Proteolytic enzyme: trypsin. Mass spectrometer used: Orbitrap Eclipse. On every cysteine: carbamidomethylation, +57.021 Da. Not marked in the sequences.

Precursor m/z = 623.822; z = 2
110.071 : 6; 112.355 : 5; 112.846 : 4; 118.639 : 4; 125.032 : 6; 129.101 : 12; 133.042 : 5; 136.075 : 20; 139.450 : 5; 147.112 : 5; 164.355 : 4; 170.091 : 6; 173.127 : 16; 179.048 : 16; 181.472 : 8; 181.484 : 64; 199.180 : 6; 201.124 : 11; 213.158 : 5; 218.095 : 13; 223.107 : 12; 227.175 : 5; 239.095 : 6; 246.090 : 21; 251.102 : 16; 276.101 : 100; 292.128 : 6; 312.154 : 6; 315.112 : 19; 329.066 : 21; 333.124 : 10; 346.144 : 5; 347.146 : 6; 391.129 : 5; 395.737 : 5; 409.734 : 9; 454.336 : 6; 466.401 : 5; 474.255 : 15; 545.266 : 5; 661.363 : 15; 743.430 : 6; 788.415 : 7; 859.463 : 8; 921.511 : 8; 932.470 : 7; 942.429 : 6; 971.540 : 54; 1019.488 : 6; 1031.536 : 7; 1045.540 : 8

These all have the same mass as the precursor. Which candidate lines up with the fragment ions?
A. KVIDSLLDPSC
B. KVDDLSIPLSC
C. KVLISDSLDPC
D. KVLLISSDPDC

The answer is KVLISDSLDPC, option C. The b and y ions that match come to 2 for A, 2 for B, 7 for C and 4 for D.

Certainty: 0.99
Fragment annotation:
m/z 133.042: immonium C(cam)
m/z 179.048: y1
m/z 276.101: y2
m/z 391.129: y3
m/z 454.336: b4
m/z 743.430: b7
m/z 971.540: b9
m/z 1019.488: y9